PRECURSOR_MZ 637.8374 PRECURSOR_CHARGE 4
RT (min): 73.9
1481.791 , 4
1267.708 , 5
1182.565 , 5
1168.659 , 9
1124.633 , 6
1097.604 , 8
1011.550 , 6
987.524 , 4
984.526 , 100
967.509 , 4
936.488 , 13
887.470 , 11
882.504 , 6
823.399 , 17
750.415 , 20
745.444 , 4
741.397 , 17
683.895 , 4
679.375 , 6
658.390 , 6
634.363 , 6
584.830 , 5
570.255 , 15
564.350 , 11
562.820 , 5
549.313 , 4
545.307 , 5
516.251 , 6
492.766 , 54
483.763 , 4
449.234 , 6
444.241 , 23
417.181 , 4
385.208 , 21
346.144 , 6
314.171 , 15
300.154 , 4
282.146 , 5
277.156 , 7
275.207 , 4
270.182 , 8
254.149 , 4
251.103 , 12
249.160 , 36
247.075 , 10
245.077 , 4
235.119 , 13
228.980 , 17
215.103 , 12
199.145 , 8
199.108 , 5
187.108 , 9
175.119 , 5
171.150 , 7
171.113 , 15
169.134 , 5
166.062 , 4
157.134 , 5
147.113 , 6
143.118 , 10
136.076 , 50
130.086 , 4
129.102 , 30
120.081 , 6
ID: YIPTTYNTLDEILEHLEEVKK
ID confidence: 90%
Next best: n/a
Mods: none
Chemical formula: C116H182N26O38
Calculated monoisotopic mass: 2547.3108 Da
Neutral mass: 2547.320 Da
Order not fixed by the main ion series: Y1-I2, P3-L9, E11-I12, L16-V19
Fragment ions: 129.102 (y1-18), 130.086 (y1-17), 136.076 (imm Y), 147.113 (y1), 249.160 (a2), 275.207 (y2), 277.156 (b2), 282.146 (int(PTT-18)), 300.154 (int(PTT)), 562.820 (y9^2), 683.895 (y11^2), 741.397 (y12^2), 745.444 (y6), 882.504 (y7), 1011.550 (y8), 1124.633 (y9), 1182.565 (b10), 1481.791 (y12)

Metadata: Conditions of this sample: organism: Metallosphaera javensis; material: whole cells; treatment: none (host monoculture). Proteins were proteolysed with trypsin. Acquired on Orbitrap Exploris 480 with HCD.